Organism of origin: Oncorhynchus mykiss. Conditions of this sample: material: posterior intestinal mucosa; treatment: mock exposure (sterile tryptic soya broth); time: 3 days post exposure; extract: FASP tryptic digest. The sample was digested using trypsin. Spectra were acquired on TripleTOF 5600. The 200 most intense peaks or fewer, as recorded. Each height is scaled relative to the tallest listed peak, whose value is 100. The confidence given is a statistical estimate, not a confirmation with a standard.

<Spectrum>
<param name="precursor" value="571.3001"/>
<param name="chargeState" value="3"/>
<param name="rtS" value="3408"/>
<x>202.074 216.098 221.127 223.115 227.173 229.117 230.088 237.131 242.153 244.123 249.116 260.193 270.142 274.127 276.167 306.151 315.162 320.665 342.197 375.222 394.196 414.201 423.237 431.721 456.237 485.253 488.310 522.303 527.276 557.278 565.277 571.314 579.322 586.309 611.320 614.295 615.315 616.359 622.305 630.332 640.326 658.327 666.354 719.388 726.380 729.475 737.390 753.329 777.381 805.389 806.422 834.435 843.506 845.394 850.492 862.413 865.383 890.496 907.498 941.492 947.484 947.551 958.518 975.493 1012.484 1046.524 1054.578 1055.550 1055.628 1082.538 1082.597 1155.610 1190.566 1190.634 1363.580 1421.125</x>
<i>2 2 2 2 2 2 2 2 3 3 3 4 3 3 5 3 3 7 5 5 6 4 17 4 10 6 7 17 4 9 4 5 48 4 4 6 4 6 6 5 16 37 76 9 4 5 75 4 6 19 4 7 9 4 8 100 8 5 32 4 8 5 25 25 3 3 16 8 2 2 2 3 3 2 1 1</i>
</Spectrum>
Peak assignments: 276.167 is y2 +TR; 423.237 is y3 +F; 522.303 is y4 +V; 579.322 is y5 +G; 666.354 is y6 +S; 737.390 is y7 +A; 850.492 is y8 +L; 907.498 is y9 +G; 1054.578 is y10 +F; 1155.610 is y11 +T; 456.237 is b4; 557.278 is b5 +T; 658.327 is b6 +T; 805.389 is b7 +F; 862.413 is b8 +G; 975.493 is b9 +L; 1046.524 is b10 +A; 1190.566 is b12 +SG; 719.388 is y7-H2O; 270.142 is b5-H2O++; 640.326 is b6-H2O; 320.665 is b6-H2O++; 394.196 is b7-H2O++; 845.394 is b8-NH3; 630.332 is a6; 216.098 is int. NT
Sequence: RANNTTFGLASGVFTR, probability 0.99
Modifications: none
Molecular formula: C74H118N24O23
Calculated monoisotopic mass: 1710.8802 Da
Precursor mass error: -1.0 ppm
Bond coverage: 11 of 15
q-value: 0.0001
Observed mass: 1710.878 Da